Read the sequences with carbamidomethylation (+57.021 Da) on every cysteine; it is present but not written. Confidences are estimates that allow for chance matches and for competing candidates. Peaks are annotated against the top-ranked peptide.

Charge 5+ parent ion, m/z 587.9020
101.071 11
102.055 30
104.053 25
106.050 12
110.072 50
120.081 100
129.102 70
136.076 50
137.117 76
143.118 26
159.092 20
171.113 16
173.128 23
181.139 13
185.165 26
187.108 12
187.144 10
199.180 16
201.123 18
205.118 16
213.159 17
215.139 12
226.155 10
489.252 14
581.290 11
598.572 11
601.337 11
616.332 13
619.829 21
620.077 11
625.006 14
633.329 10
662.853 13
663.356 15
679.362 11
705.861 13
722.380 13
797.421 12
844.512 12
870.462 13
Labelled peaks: {"844.512": "y6", "102.055": "imm. E", "136.076": "imm. Y", "159.092": "imm. W"}
Candidate: NGDTASPKEYTAGREADDIVNWLKKR as its M+1 isotope, 0.60

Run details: The sample is from Homo sapiens. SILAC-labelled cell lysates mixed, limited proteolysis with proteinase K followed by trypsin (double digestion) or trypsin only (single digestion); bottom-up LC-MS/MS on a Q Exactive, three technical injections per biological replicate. Proteolysis was carried out with trypsin. The spectra were recorded with HCD fragmentation.